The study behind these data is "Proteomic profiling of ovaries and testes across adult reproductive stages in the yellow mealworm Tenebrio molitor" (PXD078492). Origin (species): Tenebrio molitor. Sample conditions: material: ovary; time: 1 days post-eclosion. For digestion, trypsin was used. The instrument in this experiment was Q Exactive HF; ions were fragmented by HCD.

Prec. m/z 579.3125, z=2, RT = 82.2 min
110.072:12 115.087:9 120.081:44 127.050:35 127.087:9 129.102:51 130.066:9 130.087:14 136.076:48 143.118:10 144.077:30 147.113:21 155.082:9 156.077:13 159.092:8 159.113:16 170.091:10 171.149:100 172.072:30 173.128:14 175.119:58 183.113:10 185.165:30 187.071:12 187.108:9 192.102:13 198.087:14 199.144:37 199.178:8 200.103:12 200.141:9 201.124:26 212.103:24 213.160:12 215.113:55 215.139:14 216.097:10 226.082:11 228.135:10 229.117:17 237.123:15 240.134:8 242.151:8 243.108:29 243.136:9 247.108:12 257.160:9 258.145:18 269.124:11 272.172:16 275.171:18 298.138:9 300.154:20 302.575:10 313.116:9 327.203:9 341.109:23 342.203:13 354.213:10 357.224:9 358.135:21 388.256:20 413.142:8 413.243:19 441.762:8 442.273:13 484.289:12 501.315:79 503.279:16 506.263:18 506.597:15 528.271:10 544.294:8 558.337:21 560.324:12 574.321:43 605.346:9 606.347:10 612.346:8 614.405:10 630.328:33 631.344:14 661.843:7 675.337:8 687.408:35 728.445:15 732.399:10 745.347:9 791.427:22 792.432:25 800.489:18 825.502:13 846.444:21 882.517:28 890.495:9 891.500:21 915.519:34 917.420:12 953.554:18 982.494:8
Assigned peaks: 215.113 -> a2, 129.102 -> y1-H2O, 574.321 -> y5, 687.408 -> y6, 915.519 -> y8, 144.077 -> a1, 172.072 -> b1, 243.108 -> b2, 341.109 -> b3-NH3, 147.113 -> y1, 358.135 -> b3, 388.256 -> y3, 300.154 -> int(ADL), 413.243 -> int(ADLL), 800.489 -> y7, 258.145 -> y2-NH3, 275.171 -> y2, 503.279 -> y4, 130.087 -> y1-NH3, 342.203 -> int(DLL), 226.082 -> b2-NH3, 257.160 -> y2-H2O
Call: (+57.02)-NADLLADLQK (85%)
Mods: carbamidomethylation on the N-terminus
Chemical formula: C49H84N14O18
Theoretical neutral mass: 1156.6088 Da
Error: +1.4 ppm
Explained intensity: 29%
Cleavages seen: 9 of 9